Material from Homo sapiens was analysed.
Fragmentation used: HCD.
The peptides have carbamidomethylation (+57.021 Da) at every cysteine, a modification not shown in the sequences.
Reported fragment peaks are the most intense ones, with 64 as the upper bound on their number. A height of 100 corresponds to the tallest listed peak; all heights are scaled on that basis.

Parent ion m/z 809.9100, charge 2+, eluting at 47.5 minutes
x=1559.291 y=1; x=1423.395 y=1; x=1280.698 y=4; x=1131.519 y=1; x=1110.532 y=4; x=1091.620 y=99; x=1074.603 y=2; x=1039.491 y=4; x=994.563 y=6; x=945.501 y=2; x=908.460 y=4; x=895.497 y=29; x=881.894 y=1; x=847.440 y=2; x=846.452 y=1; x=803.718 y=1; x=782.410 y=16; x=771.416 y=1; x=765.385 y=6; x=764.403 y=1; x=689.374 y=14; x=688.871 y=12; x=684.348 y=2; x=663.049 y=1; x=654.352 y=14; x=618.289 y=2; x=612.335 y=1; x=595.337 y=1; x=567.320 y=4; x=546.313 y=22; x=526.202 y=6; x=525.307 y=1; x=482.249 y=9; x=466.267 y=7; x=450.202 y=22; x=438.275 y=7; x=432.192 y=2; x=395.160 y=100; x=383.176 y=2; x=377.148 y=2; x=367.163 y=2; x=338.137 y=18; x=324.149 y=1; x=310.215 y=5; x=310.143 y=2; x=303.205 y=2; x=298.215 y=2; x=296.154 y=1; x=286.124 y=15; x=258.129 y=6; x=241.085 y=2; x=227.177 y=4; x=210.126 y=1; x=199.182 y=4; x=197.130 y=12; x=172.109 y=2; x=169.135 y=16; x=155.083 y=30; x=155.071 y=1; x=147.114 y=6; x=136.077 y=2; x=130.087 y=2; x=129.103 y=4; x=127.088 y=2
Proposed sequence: PEPGM(ox)PVIQSTYGVK [90%]
Modified residues: oxidation on M5; Elemental formula: C72H115N17O23S; Error: -1.1 ppm; Cleavages seen: 9 of 14; Precursor neutral mass: 1617.805 Da; Residues the ladder does not order: P1-M5, G13-V14
Labelled peaks:
ion	m/z
y1-18	129.103
y1-17	130.087
immonium Y	136.077
y1	147.114
y3	303.205
PVI internal	310.215
PVIQ internal	438.275
y4	466.267
PVIQS internal	525.307
y10^2	546.313
y5	567.320
y6	654.352
y7-18	764.403
y7-17	765.385
y7	782.410
y8	895.497
y9	994.563
y10-17	1074.603
y10	1091.620